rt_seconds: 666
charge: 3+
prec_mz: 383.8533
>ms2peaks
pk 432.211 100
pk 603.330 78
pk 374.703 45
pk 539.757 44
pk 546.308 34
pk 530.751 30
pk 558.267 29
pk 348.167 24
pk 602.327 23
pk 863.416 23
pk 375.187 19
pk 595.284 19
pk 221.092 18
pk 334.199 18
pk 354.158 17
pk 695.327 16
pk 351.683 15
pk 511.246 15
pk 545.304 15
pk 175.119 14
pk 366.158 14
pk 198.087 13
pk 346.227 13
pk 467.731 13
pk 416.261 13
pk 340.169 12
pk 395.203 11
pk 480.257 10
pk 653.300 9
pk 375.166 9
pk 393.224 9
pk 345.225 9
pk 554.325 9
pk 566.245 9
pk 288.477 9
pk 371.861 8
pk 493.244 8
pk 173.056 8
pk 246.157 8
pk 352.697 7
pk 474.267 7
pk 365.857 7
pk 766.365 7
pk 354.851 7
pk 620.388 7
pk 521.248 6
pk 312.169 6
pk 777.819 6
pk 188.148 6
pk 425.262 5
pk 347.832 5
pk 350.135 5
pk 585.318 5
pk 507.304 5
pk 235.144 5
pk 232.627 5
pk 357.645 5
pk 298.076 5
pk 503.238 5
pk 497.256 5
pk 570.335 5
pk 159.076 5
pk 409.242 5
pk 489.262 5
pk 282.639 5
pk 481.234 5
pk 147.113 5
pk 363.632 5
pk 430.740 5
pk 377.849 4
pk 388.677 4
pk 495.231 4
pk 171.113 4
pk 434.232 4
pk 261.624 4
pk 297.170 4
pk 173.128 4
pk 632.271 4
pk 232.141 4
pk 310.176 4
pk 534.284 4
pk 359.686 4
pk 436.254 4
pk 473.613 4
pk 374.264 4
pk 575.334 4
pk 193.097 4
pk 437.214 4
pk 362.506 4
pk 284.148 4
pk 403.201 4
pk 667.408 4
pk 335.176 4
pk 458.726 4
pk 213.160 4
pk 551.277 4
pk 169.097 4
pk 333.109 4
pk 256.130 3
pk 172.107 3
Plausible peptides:
  AGSAPAHYYGR: almost certain
Theoretical neutral mass: 1148.5363 Da
Precursor mass error: +1.5 ppm
Bonds covered: 10 of 10
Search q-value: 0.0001
Protein's organism: Toxoplasma gondii
Neutral mass: 1148.538 Da
Residues the ladder does not order: none
Identified fragments: y1 175.119, y2 232.141, y3 395.203, y4 558.267, y5 695.327, y5²⁺ 348.167, y6 766.365, y7 863.416, y7²⁺ 432.211, y8²⁺ 467.731, y9²⁺ 511.246, y10²⁺ 539.757, y10-H2O²⁺ 530.751, b3-H2O 198.087, b6-H2O 437.214, prec-H2O³⁺ 377.849, int. SAP 256.130

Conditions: Organism: Toxoplasma gondii ME49. Recorded for this sample: extract: streptavidin enrichment of biotinylated proteins, in-gel tryptic digest. Digestion enzyme: trypsin.